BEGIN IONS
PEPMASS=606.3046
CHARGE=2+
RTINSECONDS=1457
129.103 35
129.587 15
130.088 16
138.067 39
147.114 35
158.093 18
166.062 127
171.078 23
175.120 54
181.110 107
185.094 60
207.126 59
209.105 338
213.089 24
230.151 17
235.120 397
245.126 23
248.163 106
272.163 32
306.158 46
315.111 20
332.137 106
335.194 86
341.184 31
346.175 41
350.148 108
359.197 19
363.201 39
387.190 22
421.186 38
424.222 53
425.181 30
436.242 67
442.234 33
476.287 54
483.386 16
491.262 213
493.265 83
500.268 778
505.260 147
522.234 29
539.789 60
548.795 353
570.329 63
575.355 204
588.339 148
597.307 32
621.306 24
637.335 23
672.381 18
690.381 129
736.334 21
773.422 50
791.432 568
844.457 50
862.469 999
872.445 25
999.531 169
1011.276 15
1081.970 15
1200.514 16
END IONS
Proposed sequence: DPHATDVITSR (confident)
Modifications: none; Error: +0.4 ppm; Intensity explained: 80%; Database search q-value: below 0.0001; Source protein: La-related protein 1-like (LOC113508673, A0A7E5X2W4); Position in protein: 962-972; Neutral mass: 1210.595 Da; Residues whose order the peaks leave open: T9-S10
Peak annotations: y1 175.120 | y3 363.201 | y4 476.287 | y5 575.355 | y6 690.381 | y7 791.432 | y8 862.469 | y9 999.531 | y9++ 500.268 | y10++ 548.795 | b2 213.089 | b3 350.148 | b4 421.186 | b5 522.234 | b7 736.334 | y1-NH3 158.093 | y2-NH3 245.126 | y3-NH3 346.175 | y7-H2O 773.422 | y8-H2O 844.457 | y9-H2O++ 491.262 | y10-H2O++ 539.789 | b3-H2O 332.137 | a2 185.094 | parent-H2O++ 597.307 | internal-HA-CO 181.110 | internal-PH-CO 207.126 | internal-HA 209.105 | internal-PH 235.120 | internal-PHA 306.158 | internal-ATDV 387.190 | internal-HATD 425.181 | internal-PHATDV 621.306

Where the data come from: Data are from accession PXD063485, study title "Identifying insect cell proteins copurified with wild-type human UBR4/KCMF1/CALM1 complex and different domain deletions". Source organism: Trichoplusia ni. Sample details: strain: High Five cells; material: purified recombinant human UBR4/KCMF1/CALM1 complex with copurified insect proteins; extract: HisTrap affinity and size-exclusion purification. The protease used was trypsin. Instrument: Orbitrap Exploris 480, HCD.